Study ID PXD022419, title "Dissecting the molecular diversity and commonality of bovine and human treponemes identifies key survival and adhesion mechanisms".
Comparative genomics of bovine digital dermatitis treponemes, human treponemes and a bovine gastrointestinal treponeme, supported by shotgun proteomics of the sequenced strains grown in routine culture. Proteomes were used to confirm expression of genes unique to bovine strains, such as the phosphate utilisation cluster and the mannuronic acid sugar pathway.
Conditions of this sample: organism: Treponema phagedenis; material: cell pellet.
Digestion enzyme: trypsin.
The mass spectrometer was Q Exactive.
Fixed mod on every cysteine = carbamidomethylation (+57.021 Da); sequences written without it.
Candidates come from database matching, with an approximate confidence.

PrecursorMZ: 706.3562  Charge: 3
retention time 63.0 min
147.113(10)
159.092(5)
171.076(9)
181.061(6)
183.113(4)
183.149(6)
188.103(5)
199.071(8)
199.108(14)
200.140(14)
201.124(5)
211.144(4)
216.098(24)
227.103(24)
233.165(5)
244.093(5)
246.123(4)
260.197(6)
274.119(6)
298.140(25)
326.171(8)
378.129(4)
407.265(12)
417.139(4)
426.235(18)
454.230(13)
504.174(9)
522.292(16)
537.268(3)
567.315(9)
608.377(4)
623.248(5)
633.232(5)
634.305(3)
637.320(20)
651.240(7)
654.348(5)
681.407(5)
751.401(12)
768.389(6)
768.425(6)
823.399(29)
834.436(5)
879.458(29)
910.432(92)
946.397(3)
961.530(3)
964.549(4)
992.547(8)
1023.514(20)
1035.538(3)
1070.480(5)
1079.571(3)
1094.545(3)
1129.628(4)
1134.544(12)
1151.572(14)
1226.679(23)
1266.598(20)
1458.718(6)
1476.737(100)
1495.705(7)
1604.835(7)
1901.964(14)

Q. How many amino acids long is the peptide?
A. It has 18 residues.

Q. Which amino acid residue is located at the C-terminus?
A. Lysine (K)

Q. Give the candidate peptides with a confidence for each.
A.
1. TNPEAKPIDQISWDDFIK (almost certain)

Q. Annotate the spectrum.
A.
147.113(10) [y1]
159.092(5) [immonium W]
171.076(9) [unknown]
181.061(6) [unknown]
183.113(4) [internal IS-H2O]
183.149(6) [internal PI-CO]
188.103(5) [a2]
199.071(8) [b2-NH3]
199.108(14) [internal PE-CO]
200.140(14) [internal AK]
201.124(5) [internal IS]
211.144(4) [internal PI]
216.098(24) [b2]
227.103(24) [internal PE]
233.165(5) [unknown]
244.093(5) [internal DQ]
246.123(4) [internal SW-CO]
260.197(6) [y2]
274.119(6) [internal SW]
298.140(25) [internal PEA]
326.171(8) [internal PID]
378.129(4) [internal DDF]
407.265(12) [y3]
417.139(4) [internal WDD]
426.235(18) [b8^2+]
454.230(13) [internal PIDQ]
504.174(9) [internal SWDD]
522.292(16) [y4]
537.268(3) [unknown]
567.315(9) [internal PIDQI]
608.377(4) [unknown]
623.248(5) [unknown]
633.232(5) [unknown]
634.305(3) [unknown]
637.320(20) [y5]
651.240(7) [unknown]
654.348(5) [internal PIDQIS]
681.407(5) [unknown]
751.401(12) [unknown]
768.389(6) [unknown]
768.425(6) [unknown]
823.399(29) [y6]
834.436(5) [b8-NH3]
879.458(29) [unknown]
910.432(92) [y7]
946.397(3) [unknown]
961.530(3) [unknown]
964.549(4) [unknown]
992.547(8) [unknown]
1023.514(20) [y8]
1035.538(3) [unknown]
1070.480(5) [unknown]
1079.571(3) [unknown]
1094.545(3) [b10]
1129.628(4) [unknown]
1134.544(12) [y9-NH3]
1151.572(14) [y9]
1226.679(23) [unknown]
1266.598(20) [y10]
1458.718(6) [y12-H2O]
1476.737(100) [y12]
1495.705(7) [unknown]
1604.835(7) [y13]
1901.964(14) [y16]